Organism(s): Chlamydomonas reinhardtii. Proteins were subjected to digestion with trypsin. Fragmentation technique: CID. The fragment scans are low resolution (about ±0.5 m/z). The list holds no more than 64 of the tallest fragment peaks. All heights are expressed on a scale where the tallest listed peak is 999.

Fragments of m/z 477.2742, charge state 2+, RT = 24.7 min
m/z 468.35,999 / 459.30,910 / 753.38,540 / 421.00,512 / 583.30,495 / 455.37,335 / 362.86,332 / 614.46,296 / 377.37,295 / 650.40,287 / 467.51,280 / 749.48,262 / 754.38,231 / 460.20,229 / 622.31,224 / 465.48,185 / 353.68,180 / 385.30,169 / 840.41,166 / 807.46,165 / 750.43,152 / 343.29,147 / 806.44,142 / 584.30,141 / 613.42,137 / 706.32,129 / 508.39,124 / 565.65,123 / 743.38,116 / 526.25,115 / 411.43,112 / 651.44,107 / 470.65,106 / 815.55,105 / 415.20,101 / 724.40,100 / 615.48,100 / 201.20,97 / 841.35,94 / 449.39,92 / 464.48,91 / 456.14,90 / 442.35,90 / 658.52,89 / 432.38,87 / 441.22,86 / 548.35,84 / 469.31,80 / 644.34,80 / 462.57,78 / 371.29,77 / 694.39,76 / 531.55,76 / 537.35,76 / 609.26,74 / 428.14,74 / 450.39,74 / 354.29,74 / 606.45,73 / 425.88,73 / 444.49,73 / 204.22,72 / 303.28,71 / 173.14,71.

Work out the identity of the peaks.
y_4	526.25
y_5 +G	583.30
y_7 +GL	753.38
y_7(2+)	377.37
y_8 +S	840.41
y_8(2+)	421.00
b_2 +LS	201.20
b_4 +GL	371.29
b_5 +G	428.14
b_7 +EH	694.39
b_8 +I	807.46
a_2	173.14
precursor-H2O(2+)	468.35
y_5 isotope	584.30
y_7 isotope	754.38
y_8 isotope	841.35

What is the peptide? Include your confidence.
LSGLGEHIK (99%)

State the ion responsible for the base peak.
Identity of m/z 468.35: precursor-H2O(2+) - the whole peptide after loss of water.

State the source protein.
Ribosome assembly factor mrt4 (CHLRE_06g261700v5, A0A2K3DMS1), residues 90 to 98.